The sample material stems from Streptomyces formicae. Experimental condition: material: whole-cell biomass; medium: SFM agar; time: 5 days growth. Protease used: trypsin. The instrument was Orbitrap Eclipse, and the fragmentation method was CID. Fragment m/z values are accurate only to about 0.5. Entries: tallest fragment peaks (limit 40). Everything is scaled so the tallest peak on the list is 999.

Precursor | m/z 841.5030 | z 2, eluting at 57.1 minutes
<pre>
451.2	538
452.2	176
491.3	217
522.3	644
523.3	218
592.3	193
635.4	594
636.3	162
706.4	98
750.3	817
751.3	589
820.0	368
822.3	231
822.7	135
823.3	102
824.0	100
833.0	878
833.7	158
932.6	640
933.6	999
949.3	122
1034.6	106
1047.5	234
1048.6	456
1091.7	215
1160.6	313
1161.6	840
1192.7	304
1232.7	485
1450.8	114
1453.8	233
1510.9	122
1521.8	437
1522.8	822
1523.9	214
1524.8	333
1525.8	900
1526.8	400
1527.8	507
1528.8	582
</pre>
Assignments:
ion	m/z
y1+	451.2
y2+	522.3
y3+	635.4
y6+	932.6
b2+	491.3
b3+	592.3
b5+	750.3
b8+	1047.5
b9+	1160.6
y1+ 13C	452.2
y2+ 13C	523.3
y3+ 13C	636.3
Rank 1: [TMTpro]-GETGTPTVIAK[TMTpro] [99%]
Modifications: a TMTpro tag on the N-terminus and a TMTpro tag on K11; Formula: C62[13C]14H130N14[15N]4O23; Monoisotopic mass: 1680.9907 Da; Explained intensity: 30%; Backbone bonds with an ion: 6 of 10; Neutral mass: 1680.991 Da; Residues whose order the peaks leave open: G1-E2, G4-T5, P6-V8